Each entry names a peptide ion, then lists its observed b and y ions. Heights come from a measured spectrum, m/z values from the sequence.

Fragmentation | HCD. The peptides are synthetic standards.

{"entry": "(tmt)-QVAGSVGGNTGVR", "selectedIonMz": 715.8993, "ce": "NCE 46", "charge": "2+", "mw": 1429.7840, "mass_to_charge": [175.12, 274.19, 331.21, 358.23, 432.26, 457.30, 528.33, 546.30, 585.36, 603.32, 660.34, 672.39, 759.41, 771.46, 828.48, 846.44, 885.50, 903.46, 974.50, 999.54, 1073.57, 1157.61], "abundance": [0.58, 0.04, 0.12, 1.00, 0.11, 0.34, 0.20, 0.04, 0.22, 0.05, 0.10, 0.33, 0.05, 0.08, 0.10, 0.04, 0.09, 0.12, 0.19, 0.05, 0.13, 0.02], "ann": ["y1", "y2", "y3", "b1", "y4", "b2", "b3", "y5", "b4", "y6", "y7", "b5", "y8", "b6", "b7", "y9", "b8", "y10", "y11", "b9", "y12", "b11"]}

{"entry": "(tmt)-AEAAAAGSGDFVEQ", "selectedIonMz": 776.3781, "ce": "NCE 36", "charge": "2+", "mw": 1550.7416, "mass_to_charge": [147.08, 276.12, 301.21, 375.19, 430.25, 501.29, 572.32, 643.36, 714.40, 771.42, 858.45, 915.47, 1030.50, 1177.57, 1276.64, 1405.68], "abundance": [0.40, 0.10, 0.09, 0.03, 0.20, 0.27, 0.58, 0.92, 0.61, 0.31, 0.13, 0.05, 1.00, 0.25, 0.06, 0.02], "ann": ["y1", "y2", "b1", "y3", "b2", "b3", "b4", "b5", "b6", "b7", "b8", "b9", "b10", "b11", "b12", "b13"]}

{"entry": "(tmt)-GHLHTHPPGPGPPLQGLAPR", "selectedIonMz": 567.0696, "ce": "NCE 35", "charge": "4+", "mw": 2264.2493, "mass_to_charge": [175.12, 272.17, 321.19, 343.21, 388.55, 424.25, 426.26, 439.91, 456.29, 456.75, 472.26, 474.78, 505.28, 513.31, 537.33, 542.30, 582.32, 604.00, 641.37, 659.35, 660.36, 674.39, 677.39, 707.88, 754.46, 756.41, 775.44, 812.95, 851.51, 912.50], "abundance": [0.02, 0.06, 0.01, 0.06, 0.10, 0.03, 0.02, 0.40, 0.04, 0.08, 0.03, 0.07, 0.04, 0.32, 0.03, 0.01, 0.24, 0.01, 0.28, 1.00, 0.26, 0.03, 0.02, 0.02, 0.07, 0.01, 0.02, 0.05, 0.22, 0.11], "ann": ["y1", "y2", "y6^2", "y3", "b9^3", "b2", "y8^2", "b11^3", "y4", "b6^2", "b12^3", "y9^2", "b7^2", "y5", "b3", "b14^3", "b9^2", "b16^3", "y6", "b11^2", "y19^3", "b4", "y14^2", "b12^2", "y7", "b13^2", "b5", "b14^2", "y8", "b6"]}

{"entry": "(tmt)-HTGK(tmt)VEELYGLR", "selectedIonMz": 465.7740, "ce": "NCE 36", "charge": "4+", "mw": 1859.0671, "mass_to_charge": [175.12, 184.12, 234.64, 254.65, 263.15, 288.20, 294.86, 311.19, 327.88, 345.22, 367.23, 370.89, 413.91, 441.78, 445.93, 451.60, 468.28, 491.32, 508.29, 525.30, 555.84, 620.36, 621.37, 668.40, 676.90, 696.91, 747.43, 750.41, 879.46, 978.53], "abundance": [0.34, 0.10, 0.10, 0.09, 0.19, 0.06, 0.48, 0.01, 0.27, 0.70, 0.33, 0.30, 0.22, 0.76, 0.01, 0.01, 0.02, 0.22, 1.00, 0.03, 0.47, 0.78, 0.51, 0.04, 0.08, 0.03, 0.01, 0.27, 0.16, 0.02], "ann": ["y1", "b1^2", "b2^2", "y4^2", "b3^2", "y2", "b4^3", "y5^2", "b5^3", "y3", "b1", "b6^3", "b7^3", "b4^2", "y9^3", "b8^3", "b2", "b5^2", "y4", "b3", "b6^2", "b7^2", "y5", "y9^2", "b8^2", "y10^2", "y11^2", "y6", "y7", "y8"]}

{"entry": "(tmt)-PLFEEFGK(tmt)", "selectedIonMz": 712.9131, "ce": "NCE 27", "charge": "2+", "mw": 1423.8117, "mass_to_charge": [376.28, 433.30, 440.31, 580.37, 587.38, 709.41, 716.42, 838.45, 845.46, 985.52, 992.53], "abundance": [0.27, 0.56, 1.00, 0.87, 0.57, 0.94, 0.67, 0.62, 0.59, 0.51, 0.24], "ann": ["y1", "y2", "b2", "y3", "b3", "y4", "b4", "y5", "b5", "y6", "b6"]}

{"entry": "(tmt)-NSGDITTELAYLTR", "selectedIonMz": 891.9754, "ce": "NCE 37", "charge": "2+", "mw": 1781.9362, "mass_to_charge": [175.12, 276.17, 344.21, 389.25, 431.25, 488.27, 552.31, 603.29, 623.35, 716.38, 736.44, 817.43, 865.48, 918.47, 966.53, 1047.52, 1067.57, 1160.60, 1180.66, 1231.64, 1295.68, 1352.71, 1394.70, 1439.74, 1507.78], "abundance": [0.44, 0.09, 0.36, 0.09, 0.16, 0.09, 0.09, 1.00, 0.12, 0.27, 0.32, 0.20, 0.08, 0.11, 0.14, 0.48, 0.23, 0.18, 0.61, 0.30, 0.07, 0.15, 0.09, 0.23, 0.04], "ann": ["y1", "y2", "b1", "y3", "b2", "b3", "y4", "b4", "y5", "b5", "y6", "b6", "y7", "b7", "y8", "b8", "y9", "b9", "y10", "b10", "y11", "y12", "b11", "y13", "b12"]}

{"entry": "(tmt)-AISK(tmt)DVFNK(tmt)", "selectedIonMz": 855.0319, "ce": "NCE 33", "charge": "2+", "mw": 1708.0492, "mass_to_charge": [301.21, 376.28, 414.29, 487.31, 490.32, 501.32, 536.84, 610.38, 637.39, 648.39, 667.40, 704.93, 736.46, 851.48, 858.58, 973.61, 1072.68, 1208.74, 1295.77, 1333.79, 1408.86], "abundance": [0.44, 0.50, 0.33, 0.22, 0.36, 0.16, 0.08, 0.09, 0.35, 0.28, 0.15, 0.41, 0.84, 0.26, 0.21, 1.00, 0.19, 0.08, 0.36, 0.24, 0.16], "ann": ["b1", "y1", "b2", "b5^2", "y2", "b3", "b6^2", "b7^2", "y3", "y7^2", "b8^2", "y8^2", "y4", "y5", "b4", "b5", "b6", "y6", "y7", "b8", "y8"]}

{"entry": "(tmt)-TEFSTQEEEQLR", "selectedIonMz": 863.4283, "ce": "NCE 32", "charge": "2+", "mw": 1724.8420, "mass_to_charge": [175.12, 288.20, 331.22, 416.26, 460.26, 545.30, 607.33, 674.35, 694.36, 795.41, 803.39, 923.47, 931.45, 1032.50, 1052.51, 1119.53, 1181.55, 1266.60, 1310.59, 1395.64, 1438.65, 1551.74], "abundance": [0.90, 0.14, 0.57, 0.57, 1.00, 0.58, 0.51, 0.51, 0.43, 0.38, 0.18, 0.48, 0.18, 0.26, 0.58, 0.48, 0.48, 0.65, 0.43, 0.45, 0.28, 0.23], "ann": ["y1", "y2", "b1", "y3", "b2", "y4", "b3", "y5", "b4", "b5", "y6", "b6", "y7", "y8", "b7", "y9", "b8", "y10", "b9", "y11", "b10", "b11"]}

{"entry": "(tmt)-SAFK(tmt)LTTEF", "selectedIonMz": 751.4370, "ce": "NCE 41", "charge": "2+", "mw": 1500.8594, "mass_to_charge": [166.09, 317.20, 388.24, 446.79, 503.33, 535.31, 553.85, 604.38, 668.90, 892.57, 967.57, 1114.63, 1185.67], "abundance": [0.07, 0.74, 0.88, 0.98, 0.70, 1.00, 0.77, 0.39, 0.37, 0.16, 0.26, 0.16, 0.14], "ann": ["y1", "b1", "b2", "b4^2", "b5^2", "b3", "b6^2", "b7^2", "b8^2", "b4", "y6", "y7", "y8"]}

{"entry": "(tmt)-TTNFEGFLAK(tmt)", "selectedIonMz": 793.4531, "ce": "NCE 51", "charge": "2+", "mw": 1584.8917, "mass_to_charge": [331.22, 376.28, 432.27, 447.31, 546.31, 560.40, 693.38, 707.47, 764.49, 822.42, 879.44, 1026.51], "abundance": [1.00, 0.46, 0.58, 0.30, 0.83, 0.09, 0.22, 0.03, 0.03, 0.22, 0.17, 0.02], "ann": ["b1", "y1", "b2", "y2", "b3", "y3", "b4", "y4", "y5", "b5", "b6", "b7"]}

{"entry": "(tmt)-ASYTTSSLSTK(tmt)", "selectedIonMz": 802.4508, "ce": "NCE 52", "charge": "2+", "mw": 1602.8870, "mass_to_charge": [301.21, 376.28, 388.24, 477.32, 551.30, 564.36, 652.35, 677.44, 753.40, 764.47, 840.43, 927.46], "abundance": [1.00, 0.23, 0.91, 0.10, 0.31, 0.08, 0.15, 0.02, 0.06, 0.01, 0.05, 0.02], "ann": ["b1", "y1", "b2", "y2", "b3", "y3", "b4", "y4", "b5", "y5", "b6", "b7"]}

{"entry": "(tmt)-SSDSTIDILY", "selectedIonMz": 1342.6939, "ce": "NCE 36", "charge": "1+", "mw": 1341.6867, "mass_to_charge": [317.20, 404.23, 519.26, 606.29, 707.34, 820.42, 935.45, 1048.54, 1161.62], "abundance": [0.06, 0.04, 0.41, 0.16, 0.27, 0.09, 1.00, 0.09, 0.02], "ann": ["b1", "b2", "b3", "b4", "b5", "b6", "b7", "b8", "b9"]}

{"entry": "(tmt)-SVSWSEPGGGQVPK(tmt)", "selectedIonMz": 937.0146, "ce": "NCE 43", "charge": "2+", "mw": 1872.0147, "mass_to_charge": [317.20, 376.28, 416.27, 473.33, 503.30, 572.40, 689.38, 757.48, 776.41, 814.50, 905.46, 968.57, 1173.57, 1301.63], "abundance": [0.64, 0.25, 0.33, 1.00, 0.42, 0.05, 0.12, 0.01, 0.13, 0.01, 0.12, 0.04, 0.01, 0.01], "ann": ["b1", "y1", "b2", "y2", "b3", "y3", "b4", "y5", "b5", "y6", "b6", "y8", "b10", "b11"]}